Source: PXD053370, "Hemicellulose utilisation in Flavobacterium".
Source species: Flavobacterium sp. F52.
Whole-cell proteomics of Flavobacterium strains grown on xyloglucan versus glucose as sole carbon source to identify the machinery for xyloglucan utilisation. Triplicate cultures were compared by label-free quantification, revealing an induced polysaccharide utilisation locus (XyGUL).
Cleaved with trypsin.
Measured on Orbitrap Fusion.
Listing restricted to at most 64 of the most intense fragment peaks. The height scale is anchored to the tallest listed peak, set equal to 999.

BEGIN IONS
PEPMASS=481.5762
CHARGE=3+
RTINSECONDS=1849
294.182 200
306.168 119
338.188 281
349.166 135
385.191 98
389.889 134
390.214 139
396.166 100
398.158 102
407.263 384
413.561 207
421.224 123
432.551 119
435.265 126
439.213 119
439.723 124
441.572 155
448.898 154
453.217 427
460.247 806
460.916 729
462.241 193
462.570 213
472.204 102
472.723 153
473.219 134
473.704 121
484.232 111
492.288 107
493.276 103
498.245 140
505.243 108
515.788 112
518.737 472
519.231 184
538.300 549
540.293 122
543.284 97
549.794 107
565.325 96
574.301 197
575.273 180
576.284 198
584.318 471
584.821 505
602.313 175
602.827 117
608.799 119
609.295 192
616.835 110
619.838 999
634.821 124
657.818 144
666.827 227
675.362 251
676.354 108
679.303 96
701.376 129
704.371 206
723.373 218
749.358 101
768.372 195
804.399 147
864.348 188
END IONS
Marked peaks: y2 (294.18), y3 (407.26), y4 (538.30), y5 (675.36), y5 2+ (338.19), y6 (804.40), y8 2+ (515.79), y9 2+ (584.32), y10 2+ (619.84), y10 3+ (413.56), y11 3+ (462.57), b7 (768.37), b8 2+ (453.22), b9 2+ (518.74), b10 2+ (575.27), b5-CH4SO (462.24), b7-CH4SO (704.37), parent-CH4SO 3+ (460.25), int. HLLE (493.28), y9 2+ 13C (584.82)
ID: GM(+15.99)AHLLEHMLFK (fairly confident, 90%)
Modified residues: oxidation on M2
Elemental formula: C65H103N17O16S2
Backbone bonds with an ion: 9 of 11
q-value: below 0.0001
Neutral mass: 1441.707 Da